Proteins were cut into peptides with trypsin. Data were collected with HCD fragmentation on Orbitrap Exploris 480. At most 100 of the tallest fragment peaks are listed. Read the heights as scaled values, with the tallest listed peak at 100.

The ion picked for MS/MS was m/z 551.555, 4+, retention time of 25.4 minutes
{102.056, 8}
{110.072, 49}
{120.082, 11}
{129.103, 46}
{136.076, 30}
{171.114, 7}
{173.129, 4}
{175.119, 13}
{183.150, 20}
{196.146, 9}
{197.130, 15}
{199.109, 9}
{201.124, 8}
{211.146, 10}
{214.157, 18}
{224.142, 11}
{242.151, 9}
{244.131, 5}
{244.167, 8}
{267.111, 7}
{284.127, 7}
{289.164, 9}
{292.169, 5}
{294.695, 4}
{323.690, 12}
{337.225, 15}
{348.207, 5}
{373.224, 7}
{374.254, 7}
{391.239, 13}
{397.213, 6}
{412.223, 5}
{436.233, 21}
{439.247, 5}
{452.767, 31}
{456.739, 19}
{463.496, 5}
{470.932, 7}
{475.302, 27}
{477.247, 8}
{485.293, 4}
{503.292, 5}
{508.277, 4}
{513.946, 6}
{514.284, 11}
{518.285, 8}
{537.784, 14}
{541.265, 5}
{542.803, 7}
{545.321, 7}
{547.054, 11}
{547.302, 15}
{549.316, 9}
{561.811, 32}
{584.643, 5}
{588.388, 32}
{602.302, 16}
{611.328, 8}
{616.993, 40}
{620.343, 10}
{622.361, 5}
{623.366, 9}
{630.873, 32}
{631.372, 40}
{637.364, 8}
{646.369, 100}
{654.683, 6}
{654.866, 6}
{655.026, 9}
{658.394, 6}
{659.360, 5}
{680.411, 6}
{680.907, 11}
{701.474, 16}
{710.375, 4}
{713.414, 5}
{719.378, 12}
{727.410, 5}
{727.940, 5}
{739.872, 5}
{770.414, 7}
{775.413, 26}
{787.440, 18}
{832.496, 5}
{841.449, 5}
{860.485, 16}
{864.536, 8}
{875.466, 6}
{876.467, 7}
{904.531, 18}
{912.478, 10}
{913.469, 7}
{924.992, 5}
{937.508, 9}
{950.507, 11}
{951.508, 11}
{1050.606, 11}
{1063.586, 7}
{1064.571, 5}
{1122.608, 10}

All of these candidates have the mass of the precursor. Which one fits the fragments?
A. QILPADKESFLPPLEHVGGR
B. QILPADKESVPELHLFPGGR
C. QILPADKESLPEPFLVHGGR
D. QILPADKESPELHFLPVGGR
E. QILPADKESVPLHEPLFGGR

(E)

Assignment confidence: 99%
Peak assignments: {"175.12": "y1", "289.16": "y3", "436.23": "y4", "549.32": "y5", "646.37": "y6", "323.69": "y6(2+)", "775.41": "y7", "912.48": "y8", "456.74": "y8(2+)", "1122.61": "y10", "561.81": "y10(2+)", "654.87": "y12(2+)", "719.38": "y13(2+)", "876.47": "y16(2+)", "584.64": "y16(3+)", "924.99": "y17(2+)", "616.99": "y17(3+)", "654.68": "y18(3+)", "242.15": "b2", "710.38": "y13-H2O(2+)", "224.14": "b2-H2O", "337.23": "b3-H2O", "620.34": "b6-H2O", "439.25": "b8-H2O(2+)", "1063.59": "b10-H2O", "1064.57": "b10-NH3", "637.36": "b12-H2O(2+)", "770.41": "b14-H2O(2+)", "214.16": "a2", "547.05": "parent-H2O(4+)", "547.30": "parent-NH3(4+)", "183.15": "internal LP-CO", "197.13": "internal VP", "211.15": "internal LP", "244.13": "internal DK", "267.11": "internal HE", "284.13": "internal PAD", "348.21": "internal PLH", "397.21": "internal LPAD", "412.22": "internal PADK", "477.25": "internal PLHE", "541.27": "internal PADKE", "102.06": "immonium E", "110.07": "immonium H", "120.08": "immonium F"}
Probable co-eluting peptide: KYVPLGEYLLTAKR (3+), giving y3 374.25, b3 391.24, y4 475.30, y5 588.39, b6 658.39, y6 701.47, b7 787.44, y7 864.54, b8 950.51